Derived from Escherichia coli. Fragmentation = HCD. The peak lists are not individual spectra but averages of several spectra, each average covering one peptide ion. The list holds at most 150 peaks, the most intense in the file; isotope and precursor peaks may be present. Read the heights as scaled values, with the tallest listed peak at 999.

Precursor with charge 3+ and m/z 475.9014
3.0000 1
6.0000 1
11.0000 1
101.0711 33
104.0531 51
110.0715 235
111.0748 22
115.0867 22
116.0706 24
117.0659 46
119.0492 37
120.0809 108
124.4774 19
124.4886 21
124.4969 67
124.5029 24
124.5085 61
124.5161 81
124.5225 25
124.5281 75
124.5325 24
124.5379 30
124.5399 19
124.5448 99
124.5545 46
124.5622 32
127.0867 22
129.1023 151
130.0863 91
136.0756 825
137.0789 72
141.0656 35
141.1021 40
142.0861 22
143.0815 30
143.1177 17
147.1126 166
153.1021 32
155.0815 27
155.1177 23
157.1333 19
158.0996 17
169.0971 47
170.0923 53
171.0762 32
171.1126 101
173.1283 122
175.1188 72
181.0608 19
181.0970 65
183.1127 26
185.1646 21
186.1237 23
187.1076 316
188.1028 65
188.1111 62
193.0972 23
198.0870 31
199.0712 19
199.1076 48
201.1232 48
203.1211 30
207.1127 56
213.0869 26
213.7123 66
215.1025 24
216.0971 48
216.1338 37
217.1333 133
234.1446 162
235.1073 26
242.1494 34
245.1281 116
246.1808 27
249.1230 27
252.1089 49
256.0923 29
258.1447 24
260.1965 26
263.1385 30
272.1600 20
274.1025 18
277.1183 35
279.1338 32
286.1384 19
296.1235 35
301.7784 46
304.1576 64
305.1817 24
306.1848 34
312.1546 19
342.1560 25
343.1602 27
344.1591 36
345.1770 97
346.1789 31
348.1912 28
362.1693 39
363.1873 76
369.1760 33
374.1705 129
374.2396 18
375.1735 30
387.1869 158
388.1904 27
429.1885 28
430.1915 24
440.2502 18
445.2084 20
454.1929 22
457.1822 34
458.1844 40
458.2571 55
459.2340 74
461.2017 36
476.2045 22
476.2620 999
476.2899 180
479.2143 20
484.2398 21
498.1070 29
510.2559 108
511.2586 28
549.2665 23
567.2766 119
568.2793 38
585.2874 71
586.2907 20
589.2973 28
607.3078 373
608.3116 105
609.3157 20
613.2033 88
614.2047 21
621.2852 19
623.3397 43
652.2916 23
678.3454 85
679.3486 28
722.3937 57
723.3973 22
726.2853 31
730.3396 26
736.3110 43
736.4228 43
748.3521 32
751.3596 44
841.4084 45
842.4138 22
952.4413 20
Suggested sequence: IGTDPTYAPFESK
Probability: 99%
Mods: none | Chemical formula: C65H96N14O22 | Calculated mass: 1424.6824 Da | Backbone bonds with an ion: 11 of 12 | Species: Escherichia coli
Peak annotations:
120.0809  imm F
129.1023  y1-H2O+
130.0863  y1-NH3+
136.0756  imm Y
137.0789  imm Y isotope
141.1021  internal-AP-CO
143.1177  a2+
147.1126  y1+
153.1021  b2-H2O+
169.0971  internal-AP
171.1126  b2+
181.0970  internal-PT-H2O
199.1076  internal-PT
207.1127  internal-YA-CO
213.0869  internal-DP
216.1338  y2-H2O+
217.1333  internal-PF-CO
234.1446  y2+
235.1073  internal-YA
245.1281  internal-PF
249.1230  internal-FE-CO
256.0923  internal-GTD-H2O
272.1600  b3+
274.1025  internal-GTD
277.1183  internal-FE
304.1576  y5++
344.1591  internal-PTY-H2O
345.1770  y3-H2O+
346.1789  y3-H2O+ isotope
362.1693  internal-PTY
363.1873  y3+
369.1760  b4-H2O+
374.1705  internal-PFE
375.1735  internal-PFE isotope
387.1869  b4+
388.1904  b4+ isotope
445.2084  internal-APFE
461.2017  internal-PFES
484.2398  b5+
510.2559  y4+
511.2586  y4+ isotope
567.2766  b6-H2O+
568.2793  b6-H2O+ isotope
585.2874  b6+
586.2907  b6+ isotope
589.2973  y5-H2O+
607.3078  y5+
608.3116  y5+ isotope
609.3157  y5+ 2nd isotope
678.3454  y6+
679.3486  y6+ isotope
730.3396  b7-H2O+
748.3521  b7+
841.4084  y7+
842.4138  y7+ isotope